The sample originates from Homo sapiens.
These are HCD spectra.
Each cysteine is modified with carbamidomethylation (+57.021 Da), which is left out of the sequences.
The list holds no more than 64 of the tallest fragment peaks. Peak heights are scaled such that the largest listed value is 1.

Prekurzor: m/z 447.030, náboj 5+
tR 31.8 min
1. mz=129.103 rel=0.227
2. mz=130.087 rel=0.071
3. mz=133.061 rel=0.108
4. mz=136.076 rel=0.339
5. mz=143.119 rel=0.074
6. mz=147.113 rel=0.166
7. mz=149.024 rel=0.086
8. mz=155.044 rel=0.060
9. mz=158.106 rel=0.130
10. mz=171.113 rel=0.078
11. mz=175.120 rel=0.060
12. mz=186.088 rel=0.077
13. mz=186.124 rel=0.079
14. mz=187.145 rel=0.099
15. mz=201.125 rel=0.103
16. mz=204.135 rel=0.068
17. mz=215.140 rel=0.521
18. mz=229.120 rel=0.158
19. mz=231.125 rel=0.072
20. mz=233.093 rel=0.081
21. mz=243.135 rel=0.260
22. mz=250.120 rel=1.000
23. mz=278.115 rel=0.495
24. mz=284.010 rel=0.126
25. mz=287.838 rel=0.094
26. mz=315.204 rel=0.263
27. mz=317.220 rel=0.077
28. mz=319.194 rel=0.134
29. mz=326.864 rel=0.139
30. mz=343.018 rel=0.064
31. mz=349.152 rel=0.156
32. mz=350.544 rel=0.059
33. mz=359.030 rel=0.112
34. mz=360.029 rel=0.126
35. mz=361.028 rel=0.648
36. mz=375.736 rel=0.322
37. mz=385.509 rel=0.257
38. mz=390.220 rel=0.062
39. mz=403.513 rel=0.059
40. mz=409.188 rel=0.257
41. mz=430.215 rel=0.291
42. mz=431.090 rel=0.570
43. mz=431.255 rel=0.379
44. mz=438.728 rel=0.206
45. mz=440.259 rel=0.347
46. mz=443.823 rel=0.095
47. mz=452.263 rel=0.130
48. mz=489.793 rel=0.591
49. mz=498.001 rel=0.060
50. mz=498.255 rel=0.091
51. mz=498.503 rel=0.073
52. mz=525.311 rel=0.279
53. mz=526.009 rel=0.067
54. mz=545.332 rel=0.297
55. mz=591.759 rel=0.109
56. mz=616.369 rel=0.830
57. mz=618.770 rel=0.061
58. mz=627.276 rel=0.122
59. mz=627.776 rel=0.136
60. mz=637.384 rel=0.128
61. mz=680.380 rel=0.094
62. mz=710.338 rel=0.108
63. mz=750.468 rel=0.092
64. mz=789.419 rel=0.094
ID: MKKLEN[Deamidated]CNYAVELGKHPAK - 0.40; MKKLENCN[Deamidated]YAVELGKHPAK - 0.40; MKKLENCNYAVELGKHPAK with an M+1 precursor - 0.05
Source protein: Plastin-3 (PLS3, P13797)
Protein positions: 457-475
Measured neutral mass: 2230.114 Da
What each peak is under the best match: y9^2+ = 489.793, y8-H2O^2+ = 431.255, y8^2+ = 440.259, immonium Y = 136.076, y7^2+ = 375.736, y10^2+ = 525.311, y3 = 315.204, y1-H2O = 129.103, y1 = 147.113, int. NYA = 349.152, y9^3+ = 326.864, y6^2+ = 319.194, y3^2+ = 158.106, y4 = 452.263, y6 = 637.384, y2-NH3 = 201.125, y7 = 750.468, y1-NH3 = 130.087, b10-NH3^2+ = 618.770, y10^3+ = 350.544